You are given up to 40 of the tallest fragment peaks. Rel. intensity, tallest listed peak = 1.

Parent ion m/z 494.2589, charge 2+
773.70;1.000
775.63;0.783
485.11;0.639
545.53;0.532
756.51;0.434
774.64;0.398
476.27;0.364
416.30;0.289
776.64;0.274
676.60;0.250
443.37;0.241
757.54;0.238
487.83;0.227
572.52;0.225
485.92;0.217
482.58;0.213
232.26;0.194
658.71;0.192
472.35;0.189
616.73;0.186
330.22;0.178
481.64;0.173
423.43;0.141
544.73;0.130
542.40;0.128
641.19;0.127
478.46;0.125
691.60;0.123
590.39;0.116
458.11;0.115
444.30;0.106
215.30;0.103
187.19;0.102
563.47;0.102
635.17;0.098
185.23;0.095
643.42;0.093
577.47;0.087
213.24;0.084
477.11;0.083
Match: DVDLEALGR
Est. probability: 99%
Modified residues: none
Error: -0.0 ppm
Share of listed intensity explained: 52%
Bond coverage: 6 of 8
Order not fixed by the main ion series: D1-V2, G8-R9
Marked peaks:
773.70;1.000 "y7"
775.63;0.783 "unknown"
485.11;0.639 "prec-H2O^2+"
545.53;0.532 "y5"
756.51;0.434 "b7"
774.64;0.398 "y7 M+1"
476.27;0.364 "unknown"
416.30;0.289 "y4"
776.64;0.274 "unknown"
676.60;0.250 "unknown"
443.37;0.241 "b4"
757.54;0.238 "b7 M+1"
487.83;0.227 "unknown"
572.52;0.225 "b5"
485.92;0.217 "unknown"
482.58;0.213 "unknown"
232.26;0.194 "y2"
658.71;0.192 "y6"
472.35;0.189 "unknown"
616.73;0.186 "unknown"
330.22;0.178 "b3"
481.64;0.173 "unknown"
423.43;0.141 "unknown"
544.73;0.130 "unknown"
542.40;0.128 "unknown"
641.19;0.127 "unknown"
478.46;0.125 "unknown"
691.60;0.123 "unknown"
590.39;0.116 "unknown"
458.11;0.115 "unknown"
444.30;0.106 "unknown"
215.30;0.103 "b2"
187.19;0.102 "a2"
563.47;0.102 "unknown"
635.17;0.098 "unknown"
185.23;0.095 "unknown"
643.42;0.093 "b6"
577.47;0.087 "unknown"
213.24;0.084 "unknown"
477.11;0.083 "unknown"

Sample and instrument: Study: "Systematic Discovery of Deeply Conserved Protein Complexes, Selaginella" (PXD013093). Organism: Selaginella moellendorffii. The sample: run type: fraction series; material: green tissue; extract: native protein extract, size exclusion chromatography; fraction: SEC fraction 12. Proteins were proteolysed with trypsin. MS instrument: Orbitrap Fusion Lumos. Fragment masses are of low resolution, good to about 0.5 m/z.